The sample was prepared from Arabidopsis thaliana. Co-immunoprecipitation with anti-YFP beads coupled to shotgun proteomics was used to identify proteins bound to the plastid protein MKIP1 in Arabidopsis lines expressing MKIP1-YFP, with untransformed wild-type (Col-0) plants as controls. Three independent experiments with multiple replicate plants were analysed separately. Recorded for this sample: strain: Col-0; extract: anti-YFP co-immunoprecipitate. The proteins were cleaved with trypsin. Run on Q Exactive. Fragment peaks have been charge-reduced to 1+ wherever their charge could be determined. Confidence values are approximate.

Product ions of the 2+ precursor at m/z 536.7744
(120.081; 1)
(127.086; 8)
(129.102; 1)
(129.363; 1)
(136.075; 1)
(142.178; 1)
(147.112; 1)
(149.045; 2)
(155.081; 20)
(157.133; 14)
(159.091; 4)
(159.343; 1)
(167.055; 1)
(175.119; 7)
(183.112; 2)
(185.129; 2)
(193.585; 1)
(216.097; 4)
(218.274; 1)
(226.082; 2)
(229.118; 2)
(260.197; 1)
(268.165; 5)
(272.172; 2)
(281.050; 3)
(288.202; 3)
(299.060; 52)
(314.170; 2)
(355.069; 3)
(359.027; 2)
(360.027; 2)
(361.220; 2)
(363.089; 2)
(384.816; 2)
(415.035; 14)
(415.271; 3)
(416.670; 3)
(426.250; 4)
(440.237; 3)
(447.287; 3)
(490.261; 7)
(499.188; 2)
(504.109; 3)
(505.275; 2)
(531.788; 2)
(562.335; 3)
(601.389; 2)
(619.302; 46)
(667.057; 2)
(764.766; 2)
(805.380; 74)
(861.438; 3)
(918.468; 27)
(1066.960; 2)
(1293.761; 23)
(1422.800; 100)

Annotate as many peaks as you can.
127.086 → a2
155.081 → b2
159.091 → W immonium
175.119 → y1
229.118 → EV internal
268.165 → b3
361.220 → y3
490.261 → y4
619.302 → y5
805.380 → y6
918.468 → y7

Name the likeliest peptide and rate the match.
GPLWEEVSR 0.99

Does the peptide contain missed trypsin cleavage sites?
There are none.